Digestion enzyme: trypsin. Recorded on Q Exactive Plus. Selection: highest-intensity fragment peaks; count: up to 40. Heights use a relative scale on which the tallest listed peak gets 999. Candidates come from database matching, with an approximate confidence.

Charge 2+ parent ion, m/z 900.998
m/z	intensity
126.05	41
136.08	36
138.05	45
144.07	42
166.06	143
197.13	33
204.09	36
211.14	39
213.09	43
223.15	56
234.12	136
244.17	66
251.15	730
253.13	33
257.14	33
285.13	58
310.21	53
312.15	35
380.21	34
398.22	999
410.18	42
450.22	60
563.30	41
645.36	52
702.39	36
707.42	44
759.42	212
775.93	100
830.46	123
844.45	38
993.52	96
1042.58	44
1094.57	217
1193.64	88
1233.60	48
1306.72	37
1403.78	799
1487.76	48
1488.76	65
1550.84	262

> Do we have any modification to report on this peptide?
No.

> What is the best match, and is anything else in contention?
IHFPLVTYAPVISSEK, probability 0.99

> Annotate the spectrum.
- b3, 398.22
- y13, 1403.78
- b2, 251.15
- y14, 1550.84
- y10, 1094.57
- y7, 759.42
- y8, 830.46
- y14 2+, 775.93
- y9, 993.52
- y11, 1193.64
- y4, 450.22
- int. HF, 285.13
- a2, 223.15
- int. PLV, 310.21
- int. PLVTYA, 645.36
- b9, 1042.58
- b6, 707.42
- y5, 563.30
- int. PL, 211.14
- y15 2+, 844.45
- y12, 1306.72
- y13 2+, 702.39
- immonium Y, 136.08
- b3-H2O, 380.21
- int. HF-CO, 257.14
- int. PV, 197.13

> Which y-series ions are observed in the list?
y4, y5, y7, y8, y9, y10, y11, y12, y13, y14 and y15.